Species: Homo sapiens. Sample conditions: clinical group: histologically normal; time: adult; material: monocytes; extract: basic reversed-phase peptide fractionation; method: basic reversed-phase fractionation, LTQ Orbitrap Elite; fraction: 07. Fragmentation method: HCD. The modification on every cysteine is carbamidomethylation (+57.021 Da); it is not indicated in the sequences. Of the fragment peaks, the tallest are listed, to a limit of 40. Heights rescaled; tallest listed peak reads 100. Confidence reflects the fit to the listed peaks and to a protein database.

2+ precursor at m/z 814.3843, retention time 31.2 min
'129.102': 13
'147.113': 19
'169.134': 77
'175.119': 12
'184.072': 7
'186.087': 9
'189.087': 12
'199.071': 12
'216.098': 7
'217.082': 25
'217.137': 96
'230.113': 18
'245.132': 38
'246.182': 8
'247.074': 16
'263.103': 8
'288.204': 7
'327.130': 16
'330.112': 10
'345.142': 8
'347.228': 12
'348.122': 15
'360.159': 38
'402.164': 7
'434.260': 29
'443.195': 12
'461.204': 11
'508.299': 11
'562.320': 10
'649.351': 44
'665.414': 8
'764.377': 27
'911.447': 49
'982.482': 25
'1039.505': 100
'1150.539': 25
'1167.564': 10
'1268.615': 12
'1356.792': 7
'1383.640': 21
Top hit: LMDTQGAFDSQSTVK (almost certain)
Modified residues: none
Chemical formula: C68H110N18O26S
Calculated monoisotopic mass: 1626.7559 Da
Precursor error: -1.2 ppm
Intensity explained: 86%
Backbone bonds with an ion: 13 of 14
Protein's organism: Homo sapiens
Neutral mass: 1626.754 Da
Assignments: 147.113 = y1, 246.182 = y2, 347.228 = y3, 434.260 = y4, 562.320 = y5, 649.351 = y6, 764.377 = y7, 911.447 = y8, 982.482 = y9, 1039.505 = y10, 1167.564 = y11, 1268.615 = y12, 1383.640 = y13, 245.132 = b2, 360.159 = b3, 461.204 = b4, 129.102 = y1-H2O, 1150.539 = y11-NH3, 443.195 = b4-H2O, 217.137 = a2, 186.087 = int QG, 189.087 = int ST, 199.071 = int DT-H2O, 216.098 = int SQ, 217.082 = int DT, 230.113 = int TQ, 247.074 = int MD, 263.103 = int FD, 327.130 = int DTQ-H2O, 330.112 = int MDT-H2O, 345.142 = int DTQ, 348.122 = int MDT, 402.164 = int DTQG